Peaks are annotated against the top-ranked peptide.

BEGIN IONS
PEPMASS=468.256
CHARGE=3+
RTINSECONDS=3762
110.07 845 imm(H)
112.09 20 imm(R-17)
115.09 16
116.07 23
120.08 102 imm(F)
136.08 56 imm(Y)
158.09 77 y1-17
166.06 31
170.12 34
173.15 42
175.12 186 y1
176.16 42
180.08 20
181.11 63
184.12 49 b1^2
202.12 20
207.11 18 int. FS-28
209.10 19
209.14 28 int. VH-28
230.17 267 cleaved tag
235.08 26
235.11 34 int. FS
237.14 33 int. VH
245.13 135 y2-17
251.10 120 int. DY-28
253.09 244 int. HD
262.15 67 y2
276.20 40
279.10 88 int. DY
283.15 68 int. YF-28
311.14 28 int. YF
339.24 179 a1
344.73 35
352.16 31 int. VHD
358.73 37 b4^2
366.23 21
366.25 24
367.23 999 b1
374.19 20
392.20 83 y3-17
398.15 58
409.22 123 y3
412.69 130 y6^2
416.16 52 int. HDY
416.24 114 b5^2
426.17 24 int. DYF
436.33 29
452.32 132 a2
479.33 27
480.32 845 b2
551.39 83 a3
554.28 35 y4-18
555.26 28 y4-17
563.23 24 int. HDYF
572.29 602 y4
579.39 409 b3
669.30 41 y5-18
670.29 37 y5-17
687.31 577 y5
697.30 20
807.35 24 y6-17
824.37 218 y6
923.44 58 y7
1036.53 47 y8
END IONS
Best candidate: (+229.16)-HLVHDYFSR, 0.99
PTMs: a TMT 6/10/11-plex tag on the N-terminus | Chemical formula: C62[13C]4H96N17[15N]O16 | Bond coverage: 8 of 8 | Protein: tRNA 2-selenouridine synthase (Dhaf_3130, B8G092) | Order not fixed by the main ion series: none

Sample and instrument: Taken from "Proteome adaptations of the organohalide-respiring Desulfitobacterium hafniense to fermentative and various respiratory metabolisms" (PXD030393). Source organism: Desulfitobacterium hafniense DCB-2. Desulfitobacterium hafniense strain DCB-2 was grown in six conditions (pyruvate fermentation and five respiratory combinations of electron donors: pyruvate, lactate, H2; and acceptors: fumarate, the organohalide 3-chloro-4-hydroxyphenylacetate) to identify proteins linked to each energy metabolism. Triplicate cultures (18 samples) were split over two TMT10plex sets with a pooled bridge channel, each set fractionated into 12 OFF-Gel fractions. Conditions of this sample: strain: DCB-2; material: cells; extract: OFF-Gel peptide fraction; fraction: 10. The sample was digested using trypsin. For these measurements the instrument was Orbitrap Fusion Lumos and fragmentation was done by HCD.